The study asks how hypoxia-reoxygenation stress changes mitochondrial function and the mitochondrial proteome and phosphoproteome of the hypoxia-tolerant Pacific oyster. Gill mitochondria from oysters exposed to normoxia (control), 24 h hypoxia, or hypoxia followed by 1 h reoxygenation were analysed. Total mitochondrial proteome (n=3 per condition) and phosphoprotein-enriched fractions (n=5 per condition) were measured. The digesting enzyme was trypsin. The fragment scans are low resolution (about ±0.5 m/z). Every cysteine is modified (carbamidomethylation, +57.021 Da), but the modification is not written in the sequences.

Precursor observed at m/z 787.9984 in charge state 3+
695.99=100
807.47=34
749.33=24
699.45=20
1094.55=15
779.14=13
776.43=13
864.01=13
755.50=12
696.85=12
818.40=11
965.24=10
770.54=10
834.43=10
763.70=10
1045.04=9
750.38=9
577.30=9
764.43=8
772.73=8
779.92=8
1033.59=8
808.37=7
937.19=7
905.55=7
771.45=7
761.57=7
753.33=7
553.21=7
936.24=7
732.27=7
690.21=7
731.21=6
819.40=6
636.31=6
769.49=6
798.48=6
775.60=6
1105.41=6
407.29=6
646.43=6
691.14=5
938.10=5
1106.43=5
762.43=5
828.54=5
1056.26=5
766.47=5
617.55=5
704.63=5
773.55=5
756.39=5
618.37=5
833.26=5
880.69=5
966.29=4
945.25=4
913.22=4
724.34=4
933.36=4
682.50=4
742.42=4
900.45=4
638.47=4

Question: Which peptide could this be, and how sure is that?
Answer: ISCQFLSEYEGDDGDENEVR
Confidence in the match: 0.99

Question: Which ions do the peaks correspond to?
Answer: 553.21 (y10^2+); 636.31 (b5); 646.43 (y5); 699.45 (y12^2+); 749.33 (b6); 750.38 (b6 isotope); 763.70 (y13^2+ or b13-H2O^2+); 807.47 (y14^2+); 818.40 (y7); 864.01 (y15^2+); 933.36 (y8); 965.24 (b8); 966.29 (b8 isotope); 1045.04 (b18^2+); 1094.55 (b19^2+); 1105.41 (y10)

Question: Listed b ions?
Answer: b5, b6, b8, b18 and b19.